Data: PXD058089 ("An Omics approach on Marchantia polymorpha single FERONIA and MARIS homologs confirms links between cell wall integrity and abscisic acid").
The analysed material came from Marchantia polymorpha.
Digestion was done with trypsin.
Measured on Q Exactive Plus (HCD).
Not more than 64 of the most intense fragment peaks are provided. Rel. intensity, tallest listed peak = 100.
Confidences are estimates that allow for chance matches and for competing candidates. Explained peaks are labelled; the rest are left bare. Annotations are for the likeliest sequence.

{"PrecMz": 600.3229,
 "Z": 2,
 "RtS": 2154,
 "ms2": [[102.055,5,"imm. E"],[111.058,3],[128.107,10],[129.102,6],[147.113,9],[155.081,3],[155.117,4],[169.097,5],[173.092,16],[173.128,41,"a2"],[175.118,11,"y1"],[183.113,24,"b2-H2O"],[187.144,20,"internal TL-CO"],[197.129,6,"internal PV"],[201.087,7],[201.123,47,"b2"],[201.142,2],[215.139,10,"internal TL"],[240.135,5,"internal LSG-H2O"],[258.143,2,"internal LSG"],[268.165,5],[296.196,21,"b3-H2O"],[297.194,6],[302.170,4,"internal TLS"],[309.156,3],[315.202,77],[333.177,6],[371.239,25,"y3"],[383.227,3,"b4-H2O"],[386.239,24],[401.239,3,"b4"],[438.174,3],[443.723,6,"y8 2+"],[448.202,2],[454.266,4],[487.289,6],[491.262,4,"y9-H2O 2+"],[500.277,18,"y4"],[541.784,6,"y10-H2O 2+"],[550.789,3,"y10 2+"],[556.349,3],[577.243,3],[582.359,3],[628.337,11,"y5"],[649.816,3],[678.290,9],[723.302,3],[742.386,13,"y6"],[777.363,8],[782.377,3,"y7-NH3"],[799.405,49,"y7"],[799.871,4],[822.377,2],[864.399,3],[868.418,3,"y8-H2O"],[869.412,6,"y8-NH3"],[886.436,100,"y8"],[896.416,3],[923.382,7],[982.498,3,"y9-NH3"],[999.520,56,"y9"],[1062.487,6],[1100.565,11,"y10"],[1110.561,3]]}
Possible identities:
1. VTLSGNQEPVR (99%)
Modifications: none
Monoisotopic mass: 1198.6306 Da
Mass error: +0.5 ppm
Species: Marchantia polymorpha
Precursor neutral mass: 1198.631 Da
Order taken from the database: P9-V10
Probable co-eluting peptide: AEGENHVDAVVTEDGEK (3+), giving y1 147.113, b2 201.087, y3 333.177, y4 448.202, y5 577.243, y6 678.290, y7 777.363, b9 923.382, y10 1062.487